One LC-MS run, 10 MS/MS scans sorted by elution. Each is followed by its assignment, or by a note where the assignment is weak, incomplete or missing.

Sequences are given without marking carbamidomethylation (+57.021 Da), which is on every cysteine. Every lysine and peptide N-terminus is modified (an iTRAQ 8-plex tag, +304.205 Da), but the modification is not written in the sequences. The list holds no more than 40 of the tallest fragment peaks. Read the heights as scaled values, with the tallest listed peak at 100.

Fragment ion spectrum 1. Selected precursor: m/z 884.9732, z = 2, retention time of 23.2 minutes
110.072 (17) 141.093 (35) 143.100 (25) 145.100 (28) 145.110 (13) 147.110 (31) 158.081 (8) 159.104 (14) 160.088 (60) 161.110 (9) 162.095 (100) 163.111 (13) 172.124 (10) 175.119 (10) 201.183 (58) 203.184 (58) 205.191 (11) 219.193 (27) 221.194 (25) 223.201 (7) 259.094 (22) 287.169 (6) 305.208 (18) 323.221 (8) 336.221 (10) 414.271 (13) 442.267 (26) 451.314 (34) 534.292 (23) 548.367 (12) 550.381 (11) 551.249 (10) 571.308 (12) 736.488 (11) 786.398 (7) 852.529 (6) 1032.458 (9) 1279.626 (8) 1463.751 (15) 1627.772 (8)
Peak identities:
- y1 +K, 451.314
- y2 +V, 550.381
- b1 +H, 442.267
- b2 +E, 571.308
- b4 +SQ, 786.398
- b6 +MD, 1032.458
- b7-H2O^2+, 551.249
- a1, 414.271
- immonium H, 110.072
- whole tag, 305.208
Putative IDs:
1. HESQMDSVVK isolated at M+1 (99%)

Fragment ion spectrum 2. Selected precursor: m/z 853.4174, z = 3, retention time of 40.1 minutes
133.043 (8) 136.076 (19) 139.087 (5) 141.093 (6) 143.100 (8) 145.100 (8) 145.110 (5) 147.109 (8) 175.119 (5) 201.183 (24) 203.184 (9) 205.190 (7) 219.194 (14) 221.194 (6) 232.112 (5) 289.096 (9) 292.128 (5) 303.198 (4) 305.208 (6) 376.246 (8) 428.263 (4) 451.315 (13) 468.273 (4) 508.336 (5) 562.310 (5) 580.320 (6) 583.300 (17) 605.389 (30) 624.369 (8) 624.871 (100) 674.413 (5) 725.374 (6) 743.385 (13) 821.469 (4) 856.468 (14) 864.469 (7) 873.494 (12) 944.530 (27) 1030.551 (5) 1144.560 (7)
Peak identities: none made
Putative IDs: none found

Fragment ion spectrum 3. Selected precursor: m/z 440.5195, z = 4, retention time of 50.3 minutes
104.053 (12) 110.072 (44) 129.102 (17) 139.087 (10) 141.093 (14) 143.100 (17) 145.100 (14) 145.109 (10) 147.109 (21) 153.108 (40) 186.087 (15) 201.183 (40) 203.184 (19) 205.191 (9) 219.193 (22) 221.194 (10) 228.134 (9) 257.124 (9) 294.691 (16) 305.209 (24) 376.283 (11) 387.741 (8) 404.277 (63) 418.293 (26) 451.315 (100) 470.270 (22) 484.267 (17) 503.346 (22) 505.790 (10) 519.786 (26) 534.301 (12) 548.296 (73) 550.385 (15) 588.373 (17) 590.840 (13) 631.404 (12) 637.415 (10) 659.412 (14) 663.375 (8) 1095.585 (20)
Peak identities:
- y1 +K, 451.315
- y2 +V, 550.385
- b5^2+, 484.267
- b6^2+ +A, 519.786
- b7 +G, 1095.585
- b7^2+, 548.296
- whole tag, 305.209
Putative IDs:
1. DRPFFAGLVK isolated at M+1 (99%)

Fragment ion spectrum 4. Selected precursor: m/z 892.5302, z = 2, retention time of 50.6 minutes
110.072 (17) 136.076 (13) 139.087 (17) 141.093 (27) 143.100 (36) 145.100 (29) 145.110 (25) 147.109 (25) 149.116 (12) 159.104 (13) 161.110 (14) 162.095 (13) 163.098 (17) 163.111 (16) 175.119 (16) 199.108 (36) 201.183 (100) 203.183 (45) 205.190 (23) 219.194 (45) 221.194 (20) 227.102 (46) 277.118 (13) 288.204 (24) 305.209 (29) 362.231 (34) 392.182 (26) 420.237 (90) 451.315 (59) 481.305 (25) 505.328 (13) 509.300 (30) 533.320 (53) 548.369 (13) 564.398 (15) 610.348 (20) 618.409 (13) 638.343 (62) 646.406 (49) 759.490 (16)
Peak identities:
- y1 +K, 451.315
- y2 +L, 564.398
- b1 +G, 362.231
- b2 +F, 509.300
- b3 +E, 638.343
- a2, 481.305
- a3, 610.348
- whole tag, 305.209
Putative IDs:
1. GFEPGVTNILK isolated at M+1 (98%)

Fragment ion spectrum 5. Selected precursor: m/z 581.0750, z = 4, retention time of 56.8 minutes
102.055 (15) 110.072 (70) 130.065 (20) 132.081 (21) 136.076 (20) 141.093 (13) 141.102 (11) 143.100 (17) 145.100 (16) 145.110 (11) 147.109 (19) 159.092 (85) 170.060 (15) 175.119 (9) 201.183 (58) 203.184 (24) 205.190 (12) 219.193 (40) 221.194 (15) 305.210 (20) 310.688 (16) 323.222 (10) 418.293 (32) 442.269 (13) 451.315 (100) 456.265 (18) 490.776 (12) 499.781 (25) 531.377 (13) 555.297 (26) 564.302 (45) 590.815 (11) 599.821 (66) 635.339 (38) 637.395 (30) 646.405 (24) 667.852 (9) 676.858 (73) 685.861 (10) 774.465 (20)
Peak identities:
- y1 +K, 451.315
- y2 +W, 637.395
- b1 +L, 418.293
- b2 +I, 531.377
- b3 +D, 646.405
- b5 +AG, 774.465
- b6^2+ +H, 456.265
- b7^2+ +S, 499.781
- b8^2+ +E, 564.302
- b9^2+ +A, 599.821
- b10^2+ +A, 635.339
- b11^2+ +T, 685.861
- y2-NH3^2+, 310.688
- b7-H2O^2+, 490.776
- b8-H2O^2+, 555.297
- b9-H2O^2+, 590.815
- b11-H2O^2+, 676.858
- immonium E, 102.055
- immonium H, 110.072
- immonium W, 159.092
- whole tag, 305.210
Putative IDs:
1. LIDAGHSEAATIAEWK isolated at M+1 (99%)

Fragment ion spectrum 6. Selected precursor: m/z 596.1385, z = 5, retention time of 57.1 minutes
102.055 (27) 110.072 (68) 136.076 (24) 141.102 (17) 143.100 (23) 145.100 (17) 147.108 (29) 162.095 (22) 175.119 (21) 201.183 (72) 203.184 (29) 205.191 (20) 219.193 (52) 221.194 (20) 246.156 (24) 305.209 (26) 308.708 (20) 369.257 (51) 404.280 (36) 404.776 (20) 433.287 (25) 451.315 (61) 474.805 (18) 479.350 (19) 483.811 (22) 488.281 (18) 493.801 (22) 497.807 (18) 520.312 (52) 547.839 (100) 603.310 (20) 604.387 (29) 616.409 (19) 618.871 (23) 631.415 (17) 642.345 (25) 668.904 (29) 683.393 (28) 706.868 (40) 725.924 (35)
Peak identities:
- y1 +K, 451.315
- y6^2+, 520.312
- y8^2+ +ED, 642.345
- y9^2+ +E, 706.868
- b1^2+ +K, 369.257
- b2^2+ +A, 404.776
- b3^2+ +G, 433.287
- b4^2+ +T, 483.811
- b5^2+ +Q, 547.839
- b6^2+ +I, 604.387
- b7^2+ +E, 668.904
- b8^2+ +N, 725.924
- b4-H2O^2+, 474.805
- immonium E, 102.055
- whole tag, 305.209
Putative IDs:
1. KAGTQIENIEEDFRDGLK isolated at M+1 (99%)

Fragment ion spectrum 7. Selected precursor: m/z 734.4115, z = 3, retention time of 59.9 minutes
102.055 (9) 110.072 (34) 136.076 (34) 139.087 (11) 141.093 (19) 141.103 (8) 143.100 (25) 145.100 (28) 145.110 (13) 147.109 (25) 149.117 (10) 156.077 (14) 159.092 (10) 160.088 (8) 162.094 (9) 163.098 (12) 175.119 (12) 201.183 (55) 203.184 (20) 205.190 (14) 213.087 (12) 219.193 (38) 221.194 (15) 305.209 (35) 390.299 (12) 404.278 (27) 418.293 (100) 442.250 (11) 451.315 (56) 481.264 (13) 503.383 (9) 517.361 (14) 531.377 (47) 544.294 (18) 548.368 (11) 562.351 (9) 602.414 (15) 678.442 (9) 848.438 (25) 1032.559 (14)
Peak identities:
- y1 +K, 451.315
- y3 +VQ, 678.442
- b5, 848.438
- b7 +IA, 1032.559
- y2-NH3, 562.351
- immonium E, 102.055
Putative IDs:
1. SINDNIAIFTEVQK isolated at M+1 (55%)

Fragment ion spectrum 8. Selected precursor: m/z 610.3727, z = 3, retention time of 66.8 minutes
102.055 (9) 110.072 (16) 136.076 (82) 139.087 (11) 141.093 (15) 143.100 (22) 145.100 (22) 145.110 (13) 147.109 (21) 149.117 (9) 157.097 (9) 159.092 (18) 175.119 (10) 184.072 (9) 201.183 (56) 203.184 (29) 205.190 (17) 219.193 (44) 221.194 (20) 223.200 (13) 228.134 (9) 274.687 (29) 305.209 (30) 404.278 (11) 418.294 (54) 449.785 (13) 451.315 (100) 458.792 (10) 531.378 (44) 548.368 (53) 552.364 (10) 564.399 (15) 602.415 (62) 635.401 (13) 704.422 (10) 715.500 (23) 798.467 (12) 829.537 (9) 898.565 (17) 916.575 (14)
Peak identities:
- y1 +K, 451.315
- y2 +P, 548.368
- y2^2+, 274.687
- y3 +S, 635.401
- y4 +Y, 798.467
- b1 +L, 418.294
- b2 +L, 531.378
- b3 +A, 602.415
- b4 +L, 715.500
- b5 +N, 829.537
- b6 +S, 916.575
- b6-H2O, 898.565
- internal-LN, 228.134
- immonium Y, 136.076
- whole tag, 305.209
Putative IDs:
1. LLALNSLYSPK isolated at M+2 (90%)

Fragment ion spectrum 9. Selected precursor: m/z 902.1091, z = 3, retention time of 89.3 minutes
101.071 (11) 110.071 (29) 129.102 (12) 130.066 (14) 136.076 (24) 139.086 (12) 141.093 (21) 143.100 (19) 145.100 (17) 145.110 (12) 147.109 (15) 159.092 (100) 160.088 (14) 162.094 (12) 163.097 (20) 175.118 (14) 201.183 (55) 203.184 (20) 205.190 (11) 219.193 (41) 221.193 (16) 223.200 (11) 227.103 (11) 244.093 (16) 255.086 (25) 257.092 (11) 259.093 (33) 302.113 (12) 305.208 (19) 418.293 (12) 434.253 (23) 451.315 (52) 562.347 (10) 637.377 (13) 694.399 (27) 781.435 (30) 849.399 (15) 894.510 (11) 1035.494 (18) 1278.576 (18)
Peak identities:
- y1 +K, 451.315
- y3 +GE, 637.377
- y4 +G, 694.399
- y5 +S, 781.435
- y6 +L, 894.510
- b1 +E, 434.253
- b5, 849.399
- b7 +SV, 1035.494
- b9 +QD, 1278.576
- y2-H2O, 562.347
- internal-GGE, 244.093
- immonium Q, 101.071
- immonium W, 159.092
- whole tag, 305.208
Putative IDs:
1. EGGWDSVQDWMDVLSGGEK isolated at M+1 (99%)

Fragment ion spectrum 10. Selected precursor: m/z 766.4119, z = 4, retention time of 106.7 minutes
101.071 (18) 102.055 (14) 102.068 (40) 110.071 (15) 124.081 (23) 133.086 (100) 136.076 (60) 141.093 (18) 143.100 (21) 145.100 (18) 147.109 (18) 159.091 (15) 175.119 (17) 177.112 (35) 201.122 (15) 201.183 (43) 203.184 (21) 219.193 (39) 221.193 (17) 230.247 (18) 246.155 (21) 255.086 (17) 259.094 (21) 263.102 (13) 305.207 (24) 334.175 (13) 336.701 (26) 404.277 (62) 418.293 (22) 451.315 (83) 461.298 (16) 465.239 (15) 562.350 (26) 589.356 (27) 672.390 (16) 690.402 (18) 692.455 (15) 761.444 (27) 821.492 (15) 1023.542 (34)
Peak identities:
- y1 +K, 451.315
- y3 +LQ, 692.455
- y4 +E, 821.492
- b1 +V, 404.277
- b2 +G, 461.298
- b3 +Q, 589.356
- b4 +T, 690.402
- b5 +A, 761.444
- y2-NH3, 562.350
- b4-H2O, 672.390
- internal-LGY, 334.175
- immonium Q, 101.071
- immonium E, 102.055
- immonium Y, 136.076
- whole tag, 305.207
Putative IDs:
1. VGQTAFDVADEDILGYLEELQK isolated at M+1 (90%)

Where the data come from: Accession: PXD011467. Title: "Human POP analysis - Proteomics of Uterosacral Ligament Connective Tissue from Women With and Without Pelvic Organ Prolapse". Source organism: Homo sapiens. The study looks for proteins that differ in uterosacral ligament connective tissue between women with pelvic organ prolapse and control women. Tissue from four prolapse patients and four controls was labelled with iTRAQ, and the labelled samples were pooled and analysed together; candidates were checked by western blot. Conditions of this sample: material: uterosacral ligament connective tissue. Proteins were proteolysed with trypsin. These spectra were measured on Q Exactive.